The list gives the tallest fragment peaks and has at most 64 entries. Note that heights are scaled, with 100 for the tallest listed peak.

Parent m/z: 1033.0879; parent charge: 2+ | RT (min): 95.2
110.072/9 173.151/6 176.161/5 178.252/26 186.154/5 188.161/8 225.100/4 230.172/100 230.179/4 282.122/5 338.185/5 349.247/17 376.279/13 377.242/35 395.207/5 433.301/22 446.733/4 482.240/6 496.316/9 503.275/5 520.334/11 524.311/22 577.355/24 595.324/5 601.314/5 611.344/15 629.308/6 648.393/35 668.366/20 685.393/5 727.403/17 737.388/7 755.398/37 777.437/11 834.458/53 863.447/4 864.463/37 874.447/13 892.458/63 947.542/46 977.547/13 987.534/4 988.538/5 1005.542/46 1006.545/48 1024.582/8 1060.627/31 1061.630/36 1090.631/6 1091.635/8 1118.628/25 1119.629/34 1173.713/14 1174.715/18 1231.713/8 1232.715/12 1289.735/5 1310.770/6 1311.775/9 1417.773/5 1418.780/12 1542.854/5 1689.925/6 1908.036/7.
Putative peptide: [+229.1629]-FFSGSHLILGEAGSGK[+229.1629]
Chance of being right: 0.99
Chemical formula: C89[13C]8H151N21[15N]2O26
Calculated monoisotopic mass: 2064.1410 Da
Neutral mass: 2064.161 Da
Order not fixed by the main ion series: none
Fragment assignments: 376.279 [y1 +K[+229.1629]] | 433.301 [y2 +G] | 520.334 [y3 +S] | 577.355 [y4 +G] | 648.393 [y5 +A] | 777.437 [y6 +E] | 834.458 [y7 +G] | 947.542 [y8 +L] | 1060.627 [y9 +I] | 1173.713 [y10 +L] | 1310.770 [y11 +H] | 377.242 [b1 +[+229.1629]-F] | 524.311 [b2 +F] | 611.344 [b3 +S] | 668.366 [b4 +G] | 755.398 [b5 +S] | 892.458 [b6 +H] | 1005.542 [b7 +L] | 1118.628 [b8 +I] | 1231.713 [b9 +L] | 1417.773 [b11 +GE] | 737.388 [b5-H2O] | 874.447 [b6-H2O] | 987.534 [b7-H2O] | 349.247 [a1] | 496.316 [a2] | 727.403 [a5] | 864.463 [a6] | 977.547 [a7] | 1090.631 [a8] | 1024.582 [prec-NH3^2] | 225.100 [int SH] | 282.122 [int GSH] | 338.185 [int SHL] | 395.207 [int GSHL] | 110.072 [imm(H)] | 230.172 [intact tag] | 988.538 [b7-H2O M+1] | 1006.545 [b7 M+1] | 1061.630 [y9 M+1] | 1119.629 [b8 M+1] | 1174.715 [y10 M+1] | 1311.775 [y11 M+1]

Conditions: The sample derives from Desulfitobacterium hafniense DCB-2. Sample details: strain: DCB-2; material: cells; extract: OFF-Gel peptide fraction; fraction: 09. For digestion, trypsin was used. Mass spectrometer: Orbitrap Fusion Lumos. Fragmentation method: HCD.